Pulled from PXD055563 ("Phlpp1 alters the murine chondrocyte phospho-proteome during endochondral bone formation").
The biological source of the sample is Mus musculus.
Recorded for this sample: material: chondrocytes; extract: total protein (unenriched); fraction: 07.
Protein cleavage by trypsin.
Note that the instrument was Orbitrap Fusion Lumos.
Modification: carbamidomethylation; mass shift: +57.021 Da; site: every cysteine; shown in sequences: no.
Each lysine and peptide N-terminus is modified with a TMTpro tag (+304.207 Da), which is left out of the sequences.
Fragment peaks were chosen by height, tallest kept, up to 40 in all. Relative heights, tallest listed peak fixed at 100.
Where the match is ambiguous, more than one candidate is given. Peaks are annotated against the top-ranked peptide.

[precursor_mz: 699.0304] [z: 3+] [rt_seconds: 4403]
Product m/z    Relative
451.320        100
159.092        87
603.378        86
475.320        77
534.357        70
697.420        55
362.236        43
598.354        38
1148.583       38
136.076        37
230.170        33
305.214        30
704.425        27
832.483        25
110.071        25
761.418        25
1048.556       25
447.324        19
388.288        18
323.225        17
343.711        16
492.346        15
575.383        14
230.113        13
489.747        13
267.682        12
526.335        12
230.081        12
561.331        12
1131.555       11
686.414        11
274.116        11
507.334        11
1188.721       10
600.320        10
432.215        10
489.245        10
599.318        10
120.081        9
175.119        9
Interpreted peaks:
136.076 → imm Y
159.092 → imm W
230.113 → internal QT
305.214 → intact tag
362.236 → b1+
447.324 → a2+
451.320 → y1+
475.320 → b2+
534.357 → y2-CH4SO+
575.383 → a3+
598.354 → y2+
603.378 → b3+
686.414 → b4-H2O+
697.420 → y3-CH4SO+
704.425 → b4+
761.418 → y3+
832.483 → b5+
1131.555 → b8-NH3+
1148.583 → b8+
Proposed peptide: GLQTQNSDWYM(ox)K (0.99)
PTMs: oxidation on M11
Precursor mass error: -0.4 ppm
Backbone bonds with an ion: 9 of 11
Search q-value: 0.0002